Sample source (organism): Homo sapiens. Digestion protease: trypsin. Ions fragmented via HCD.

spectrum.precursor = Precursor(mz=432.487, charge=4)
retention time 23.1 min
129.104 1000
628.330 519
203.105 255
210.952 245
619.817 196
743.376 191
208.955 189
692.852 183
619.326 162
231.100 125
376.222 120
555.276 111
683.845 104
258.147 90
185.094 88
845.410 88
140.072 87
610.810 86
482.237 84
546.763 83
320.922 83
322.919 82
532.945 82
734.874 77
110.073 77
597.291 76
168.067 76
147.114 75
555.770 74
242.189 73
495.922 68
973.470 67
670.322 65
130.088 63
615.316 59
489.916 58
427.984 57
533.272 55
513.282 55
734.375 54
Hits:
1. LKTESERLEQHTQK (0.90)
PTMs: none; Formula: C72H123N23O26; Monoisotopic mass: 1725.9010 Da; Protein's organism: Homo sapiens; Order not fixed by the main ion series: L1-K2, S5-Q10, T12-Q13
Ions assigned: 110.07 is immonium H | 129.10 is y1-H2O | 130.09 is y1-NH3 | 147.11 is y1 | 242.19 is b2 | 258.15 is y2-NH3 | 376.22 is y3 | 427.98 is prec-H2O++++ | 495.92 is y12+++ | 513.28 is y4 | 619.33 is y10-H2O++ | 619.82 is y10-NH3++ | 628.33 is y10++ | 683.85 is y11-H2O++ | 692.85 is y11++ | 734.38 is y12-H2O++ | 734.87 is y12-H2O++ 13C | 743.38 is y12++